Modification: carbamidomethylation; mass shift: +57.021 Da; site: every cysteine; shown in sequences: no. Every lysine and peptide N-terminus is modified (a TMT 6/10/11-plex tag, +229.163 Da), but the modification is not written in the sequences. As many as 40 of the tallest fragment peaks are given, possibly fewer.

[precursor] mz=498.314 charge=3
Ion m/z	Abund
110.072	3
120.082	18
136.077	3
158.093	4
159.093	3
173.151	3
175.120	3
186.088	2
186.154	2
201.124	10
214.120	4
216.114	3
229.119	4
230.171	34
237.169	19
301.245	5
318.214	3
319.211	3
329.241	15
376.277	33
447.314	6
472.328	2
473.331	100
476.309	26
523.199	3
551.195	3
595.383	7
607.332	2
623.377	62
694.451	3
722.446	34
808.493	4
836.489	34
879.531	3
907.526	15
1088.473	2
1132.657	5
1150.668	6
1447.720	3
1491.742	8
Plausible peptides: {"VFFVNALPK": 0.99}
Mods: only the fixed ones; Formula: C68[13C]8H119N13[15N]2O15; Calculated mass: 1491.9219 Da; Bonds covered: 8 of 8; Residues whose order the peaks leave open: none
Assignments:
120.082	imm. F
158.093	int NA-CO
186.088	int NA
214.120	int VN
230.171	whole tag
237.169	y2^2
301.245	a1
329.241	b1
376.277	y1
473.331	y2
476.309	b2
595.383	a3
623.377	b3
694.451	a4
722.446	b4
808.493	a5
836.489	b5
879.531	a6
907.526	b6

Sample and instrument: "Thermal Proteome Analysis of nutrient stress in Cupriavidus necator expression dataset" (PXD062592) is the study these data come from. The sample was prepared from Cupriavidus necator H16. The sample: strain: H16; material: cells. Proteins were cut into peptides with trypsin. Acquired on Q Exactive. The peak lists were processed by MaxQuant, which moves fragments of known charge to their 1+ m/z.